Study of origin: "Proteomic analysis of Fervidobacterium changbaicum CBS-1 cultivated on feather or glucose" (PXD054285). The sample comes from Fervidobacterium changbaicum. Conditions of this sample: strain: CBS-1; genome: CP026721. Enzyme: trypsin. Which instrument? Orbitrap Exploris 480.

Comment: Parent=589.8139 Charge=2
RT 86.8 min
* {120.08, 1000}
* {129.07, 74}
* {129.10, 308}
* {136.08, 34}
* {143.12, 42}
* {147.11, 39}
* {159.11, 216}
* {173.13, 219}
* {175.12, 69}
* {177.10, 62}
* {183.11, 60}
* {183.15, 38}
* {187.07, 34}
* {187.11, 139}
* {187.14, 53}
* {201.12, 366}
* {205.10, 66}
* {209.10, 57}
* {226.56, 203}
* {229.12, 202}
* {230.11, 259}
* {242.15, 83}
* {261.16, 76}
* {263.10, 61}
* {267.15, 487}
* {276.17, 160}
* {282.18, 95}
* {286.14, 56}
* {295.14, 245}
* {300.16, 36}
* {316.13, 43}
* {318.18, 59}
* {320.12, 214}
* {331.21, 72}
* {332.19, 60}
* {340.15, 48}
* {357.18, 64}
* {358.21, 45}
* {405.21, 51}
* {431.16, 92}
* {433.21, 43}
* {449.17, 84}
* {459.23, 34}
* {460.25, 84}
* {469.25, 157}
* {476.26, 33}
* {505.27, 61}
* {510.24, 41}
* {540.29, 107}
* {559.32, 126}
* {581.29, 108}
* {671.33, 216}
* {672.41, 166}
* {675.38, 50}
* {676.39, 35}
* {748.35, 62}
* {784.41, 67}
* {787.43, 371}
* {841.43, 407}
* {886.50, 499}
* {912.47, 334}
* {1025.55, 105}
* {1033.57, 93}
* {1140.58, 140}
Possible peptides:
1) GALDFGIFKPN	0.85
PTMs: none
Elemental formula: C56H83N13O15
Theoretical neutral mass: 1177.6132 Da
Precursor error: +0.1 ppm
Explained intensity: 18%
Backbone bonds with an ion: 7 of 10
Source protein: Uncharacterized protein (CBS1_07155, A0AAE5XCQ6)
Protein positions: 199-209
Measured neutral mass: 1177.613 Da
Peptide ends: one end was not made by the enzyme
Identified fragments:
Imm-F 120.08
b2 129.07
y2 230.11
b3 242.15
b4 357.18
y3 358.21
y4 505.27
y6 675.38